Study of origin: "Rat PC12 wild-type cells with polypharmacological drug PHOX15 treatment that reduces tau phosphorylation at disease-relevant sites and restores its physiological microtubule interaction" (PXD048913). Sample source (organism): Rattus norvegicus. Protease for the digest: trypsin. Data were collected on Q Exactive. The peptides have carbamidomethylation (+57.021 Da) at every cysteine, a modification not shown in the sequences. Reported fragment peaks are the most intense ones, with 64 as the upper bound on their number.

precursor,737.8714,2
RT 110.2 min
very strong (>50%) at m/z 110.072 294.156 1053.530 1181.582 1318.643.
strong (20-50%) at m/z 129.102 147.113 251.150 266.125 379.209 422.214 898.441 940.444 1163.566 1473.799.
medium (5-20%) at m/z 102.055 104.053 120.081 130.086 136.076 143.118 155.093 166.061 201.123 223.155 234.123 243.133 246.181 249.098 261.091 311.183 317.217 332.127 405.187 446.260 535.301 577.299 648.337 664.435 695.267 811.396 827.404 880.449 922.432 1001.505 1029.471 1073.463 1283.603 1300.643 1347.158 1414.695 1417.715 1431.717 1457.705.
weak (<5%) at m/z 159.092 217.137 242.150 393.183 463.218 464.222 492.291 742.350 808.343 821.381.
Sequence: [Carbamyl]-IHQIEYAMEAVK
Estimated probability: 90%
Modified residues: carbamylation on the N-terminus
Elemental formula: C65H103N17O20S
Matched intensity: 72%
Backbone bonds with an ion: 11 of 11
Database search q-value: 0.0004
From protein: Proteasome subunit alpha type-1 (Psma1, P18420)
Location: 19-30
Measured neutral mass: 1473.728 Da
Peak labels: 102.055 [E immonium] | 104.053 [M immonium] | 110.072 [H immonium] | 129.102 [a1] | 130.086 [y1-NH3] | 136.076 [Y immonium] | 147.113 [y1] | 242.150 [int QI] | 243.133 [int IE] | 246.181 [y2] | 261.091 [int ME] | 266.125 [int HQ] | 294.156 [b2] | 317.217 [y3] | 332.127 [int AME] | 379.209 [int HQI] | 405.187 [b3-NH3] | 422.214 [b3] | 446.260 [y4] | 535.301 [b4] | 577.299 [y5] | 648.337 [y6] | 811.396 [y7] | 827.404 [b6] | 898.441 [b7] | 922.432 [y8-H2O] | 940.444 [y8] | 1029.471 [b8] | 1053.530 [y9] | 1163.566 [y10-H2O] | 1181.582 [y10] | 1300.643 [y11-H2O] | 1318.643 [y11]